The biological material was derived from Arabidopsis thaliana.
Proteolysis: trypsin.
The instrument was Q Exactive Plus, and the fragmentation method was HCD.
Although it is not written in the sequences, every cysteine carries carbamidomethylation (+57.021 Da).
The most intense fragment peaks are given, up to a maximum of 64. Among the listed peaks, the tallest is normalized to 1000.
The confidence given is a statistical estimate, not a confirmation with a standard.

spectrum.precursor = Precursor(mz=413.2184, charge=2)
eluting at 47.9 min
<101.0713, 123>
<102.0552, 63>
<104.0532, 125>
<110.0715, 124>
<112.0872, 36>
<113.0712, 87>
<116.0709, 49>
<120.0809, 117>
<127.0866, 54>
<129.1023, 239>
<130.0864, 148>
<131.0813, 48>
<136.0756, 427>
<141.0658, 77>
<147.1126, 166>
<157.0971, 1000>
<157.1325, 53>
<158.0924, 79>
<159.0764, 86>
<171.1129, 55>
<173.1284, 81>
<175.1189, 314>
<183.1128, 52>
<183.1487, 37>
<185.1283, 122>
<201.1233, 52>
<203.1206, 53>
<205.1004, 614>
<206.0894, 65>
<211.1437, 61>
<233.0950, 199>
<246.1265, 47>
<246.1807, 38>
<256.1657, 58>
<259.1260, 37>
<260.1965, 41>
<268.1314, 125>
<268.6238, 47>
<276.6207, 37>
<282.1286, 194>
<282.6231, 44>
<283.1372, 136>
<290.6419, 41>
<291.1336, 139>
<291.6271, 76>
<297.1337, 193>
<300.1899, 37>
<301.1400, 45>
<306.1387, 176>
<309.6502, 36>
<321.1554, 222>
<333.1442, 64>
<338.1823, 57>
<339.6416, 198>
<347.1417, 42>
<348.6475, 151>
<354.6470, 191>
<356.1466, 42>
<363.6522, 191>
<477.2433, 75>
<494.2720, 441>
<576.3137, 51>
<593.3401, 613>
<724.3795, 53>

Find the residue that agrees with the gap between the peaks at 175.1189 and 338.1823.
Here the gap is 163.0634, a match for tyrosine (Y) with its residue mass of 163.0633.

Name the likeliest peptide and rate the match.
TMVGVYR (prob. 0.99)

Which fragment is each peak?
m/z 104.0532: imm. M
m/z 112.0872: imm. R-NH3
m/z 136.0756: imm. Y
m/z 158.0924: y1-NH3+
m/z 175.1189: y1+
m/z 205.1004: a2+
m/z 233.0950: b2+
m/z 256.1657: int(VGV)
m/z 321.1554: y2-NH3+
m/z 338.1823: y2+
m/z 477.2433: y4-NH3+
m/z 494.2720: y4+
m/z 576.3137: y5-NH3+
m/z 593.3401: y5+
m/z 724.3795: y6+

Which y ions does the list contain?
y1, y2, y4, y5 and y6.

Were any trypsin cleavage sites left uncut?
None were missed.